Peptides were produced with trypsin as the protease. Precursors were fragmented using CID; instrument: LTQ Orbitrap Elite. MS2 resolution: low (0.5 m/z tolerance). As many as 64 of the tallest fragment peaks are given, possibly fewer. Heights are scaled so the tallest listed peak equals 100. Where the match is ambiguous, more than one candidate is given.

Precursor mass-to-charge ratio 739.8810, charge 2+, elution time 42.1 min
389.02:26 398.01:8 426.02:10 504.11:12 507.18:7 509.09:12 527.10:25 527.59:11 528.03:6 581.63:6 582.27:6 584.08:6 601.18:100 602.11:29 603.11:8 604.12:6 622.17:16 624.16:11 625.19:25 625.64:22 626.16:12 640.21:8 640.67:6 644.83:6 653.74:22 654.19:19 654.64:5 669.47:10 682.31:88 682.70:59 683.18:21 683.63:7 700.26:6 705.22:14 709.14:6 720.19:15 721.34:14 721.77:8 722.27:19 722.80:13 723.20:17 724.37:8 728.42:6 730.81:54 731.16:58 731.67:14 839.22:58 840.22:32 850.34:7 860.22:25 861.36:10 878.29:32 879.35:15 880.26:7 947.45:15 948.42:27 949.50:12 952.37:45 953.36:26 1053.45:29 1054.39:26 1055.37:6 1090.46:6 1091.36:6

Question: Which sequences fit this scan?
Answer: DGGPVTLTHPDITR [99%]

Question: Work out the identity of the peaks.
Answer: 389.02 y3; 398.01 a5; 426.02 b5; 504.11 y4; 509.09 b6-H2O; 527.10 b6; 584.08 y5-NH3; 601.18 y5; 602.11 y5 M+1; 622.17 b7-H2O; 625.19 y11(2+); 640.21 b7; 653.74 y12(2+); 682.31 y13(2+); 731.16 prec-H2O(2+); 839.22 y7; 840.22 y7 M+1; 850.34 a9; 860.22 b9-H2O; 861.36 b9-H2O M+1; 878.29 b9; 879.35 b9 M+1; 952.37 y8; 953.36 y8 M+1; 1053.45 y9; 1090.46 b11

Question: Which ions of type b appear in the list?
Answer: b5, b6, b7, b9 and b11.

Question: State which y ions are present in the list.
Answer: y3, y4, y5, y7, y8, y9, y11, y12 and y13.

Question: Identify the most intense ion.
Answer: What appears at m/z 601.18 is y5, namely the last 5 residues (PDITR), charge 1+.

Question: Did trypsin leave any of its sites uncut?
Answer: None present.